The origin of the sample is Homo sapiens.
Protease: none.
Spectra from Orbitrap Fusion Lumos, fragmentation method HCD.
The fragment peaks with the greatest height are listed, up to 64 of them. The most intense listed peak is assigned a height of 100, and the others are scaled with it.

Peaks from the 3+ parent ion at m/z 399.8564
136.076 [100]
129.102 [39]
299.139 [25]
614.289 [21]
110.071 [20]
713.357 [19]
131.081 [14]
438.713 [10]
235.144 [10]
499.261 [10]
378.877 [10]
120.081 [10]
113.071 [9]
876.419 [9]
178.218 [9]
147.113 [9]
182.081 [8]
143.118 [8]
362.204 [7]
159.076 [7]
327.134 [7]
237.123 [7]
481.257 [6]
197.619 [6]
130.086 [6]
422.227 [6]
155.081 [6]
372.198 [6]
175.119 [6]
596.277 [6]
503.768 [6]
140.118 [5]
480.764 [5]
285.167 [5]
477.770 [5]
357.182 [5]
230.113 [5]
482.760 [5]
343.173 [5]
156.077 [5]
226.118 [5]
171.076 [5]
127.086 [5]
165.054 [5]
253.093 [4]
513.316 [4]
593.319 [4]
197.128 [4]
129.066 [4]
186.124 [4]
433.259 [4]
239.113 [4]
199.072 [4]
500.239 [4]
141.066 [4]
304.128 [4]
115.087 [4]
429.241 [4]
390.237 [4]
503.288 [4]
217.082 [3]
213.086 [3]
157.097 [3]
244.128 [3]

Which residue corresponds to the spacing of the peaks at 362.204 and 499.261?
The step is 137.057; histidine (H) has residue mass 137.059 and matches it.

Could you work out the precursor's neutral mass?
1196.547 Da, found by subtracting 1.00728 from the m/z and multiplying the difference by 3.

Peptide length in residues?
It has 10 residues.

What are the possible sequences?
GTYYVDHTNK (99%)

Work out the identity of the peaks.
110.071 immonium H
129.102 y1-H2O
130.086 y1-NH3
131.081 y2^2
136.076 immonium Y
141.066 b2-H2O
147.113 y1
159.076 b2
239.113 int(HT)
244.128 y2-NH3
253.093 int(DH)
299.139 int(YY-CO)
304.128 b3-H2O
327.134 int(YY)
357.182 y6^2
362.204 y3
438.713 y7^2
499.261 y4
596.277 y5-H2O
614.289 y5
713.357 y6
876.419 y7

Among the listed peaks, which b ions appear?
b2.

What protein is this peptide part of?
Protein salvador homolog 1 (SAV1, Q9H4B6), residues 249 to 258.

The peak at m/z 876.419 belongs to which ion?
Peak at m/z 876.419, assigned y7: the last 7 residues (YVDHTNK), charge 1+.

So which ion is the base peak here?
The peak at m/z 136.076 comes from immonium Y, that is, the immonium ion of tyrosine.